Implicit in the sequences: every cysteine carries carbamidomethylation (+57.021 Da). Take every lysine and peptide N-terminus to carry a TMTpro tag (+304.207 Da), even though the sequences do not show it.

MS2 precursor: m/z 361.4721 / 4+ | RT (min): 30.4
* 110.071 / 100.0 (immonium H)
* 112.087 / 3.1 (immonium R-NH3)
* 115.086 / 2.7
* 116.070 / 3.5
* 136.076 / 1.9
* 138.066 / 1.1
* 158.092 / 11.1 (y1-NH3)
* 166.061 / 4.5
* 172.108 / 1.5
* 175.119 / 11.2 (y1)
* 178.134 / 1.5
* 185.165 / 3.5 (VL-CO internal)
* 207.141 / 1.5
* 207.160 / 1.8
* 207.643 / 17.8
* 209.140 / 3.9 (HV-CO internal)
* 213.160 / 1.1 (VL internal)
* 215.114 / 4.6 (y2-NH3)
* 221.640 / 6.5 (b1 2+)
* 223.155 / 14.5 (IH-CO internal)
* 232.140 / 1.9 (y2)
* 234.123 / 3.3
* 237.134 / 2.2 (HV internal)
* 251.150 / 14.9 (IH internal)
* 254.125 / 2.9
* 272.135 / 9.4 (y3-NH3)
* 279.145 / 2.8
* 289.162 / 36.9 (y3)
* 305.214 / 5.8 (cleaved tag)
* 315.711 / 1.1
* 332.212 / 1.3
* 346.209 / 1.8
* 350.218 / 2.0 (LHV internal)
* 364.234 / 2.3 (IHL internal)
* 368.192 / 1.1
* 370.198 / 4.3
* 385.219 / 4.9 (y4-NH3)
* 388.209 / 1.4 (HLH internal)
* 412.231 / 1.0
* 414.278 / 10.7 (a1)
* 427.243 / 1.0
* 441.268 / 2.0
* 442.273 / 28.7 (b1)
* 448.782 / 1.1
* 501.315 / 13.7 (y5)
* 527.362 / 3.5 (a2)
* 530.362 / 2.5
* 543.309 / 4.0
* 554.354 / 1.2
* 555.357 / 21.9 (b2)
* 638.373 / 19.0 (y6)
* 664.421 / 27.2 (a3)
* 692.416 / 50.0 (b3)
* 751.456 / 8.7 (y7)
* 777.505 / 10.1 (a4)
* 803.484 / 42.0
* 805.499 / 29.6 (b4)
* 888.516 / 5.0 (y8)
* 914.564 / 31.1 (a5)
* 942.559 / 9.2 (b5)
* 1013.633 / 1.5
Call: HIHLHVLGGR (50%); else HLHIHVLGGR (50%)
These differ only by I and L, which have the same mass.

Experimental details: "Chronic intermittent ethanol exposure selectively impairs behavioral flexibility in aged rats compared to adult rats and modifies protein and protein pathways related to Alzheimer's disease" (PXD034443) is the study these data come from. Organism of origin: Rattus norvegicus. Digestion of the proteins employed trypsin. The peptides were measured on Q Exactive HF.